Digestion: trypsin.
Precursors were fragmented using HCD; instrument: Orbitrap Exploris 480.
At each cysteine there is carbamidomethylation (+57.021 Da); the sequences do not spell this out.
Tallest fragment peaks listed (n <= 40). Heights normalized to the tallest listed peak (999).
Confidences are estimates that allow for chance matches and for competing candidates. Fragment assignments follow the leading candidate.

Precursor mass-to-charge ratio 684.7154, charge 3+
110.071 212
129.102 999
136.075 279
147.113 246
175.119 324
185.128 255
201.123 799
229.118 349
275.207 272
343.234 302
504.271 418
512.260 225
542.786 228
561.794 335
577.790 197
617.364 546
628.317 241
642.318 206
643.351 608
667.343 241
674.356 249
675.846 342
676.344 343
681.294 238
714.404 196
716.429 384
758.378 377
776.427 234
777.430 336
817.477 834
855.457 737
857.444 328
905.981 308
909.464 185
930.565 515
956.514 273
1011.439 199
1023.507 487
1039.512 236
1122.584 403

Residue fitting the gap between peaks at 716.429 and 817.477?
Observed difference: 101.048. Matching residue: threonine (T). Residue mass: 101.048.

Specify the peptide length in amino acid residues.
20 residues.

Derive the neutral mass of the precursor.
The neutral mass is 2051.124 Da, from (m/z − 1.00728) × 3.

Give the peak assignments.
y1 +K (147.11) | y2 +K (275.21) | y6 (617.36) | y7 +V (716.43) | y8 +T (817.48) | y9 +L (930.57) | y17^2+ (855.46) | y18^2+ +T (905.98) | b3 +KIT (343.23) | b9 (909.46) | b10 +N (1023.51) | b10^2+ (512.26) | b11 +V (1122.58) | b11^2+ (561.79) | y1-18 (129.10)

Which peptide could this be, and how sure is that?
KITPPGDAENVLTVGAVDKK (99%)

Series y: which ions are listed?
y1, y2, y6, y7, y8, y9, y17 and y18.

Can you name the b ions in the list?
b3, b9, b10 and b11.

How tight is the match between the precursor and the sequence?
Theoretical m/z 684.7160; mass error -0.9 ppm.

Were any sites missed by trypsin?
It contains 2, located after K1 and K19.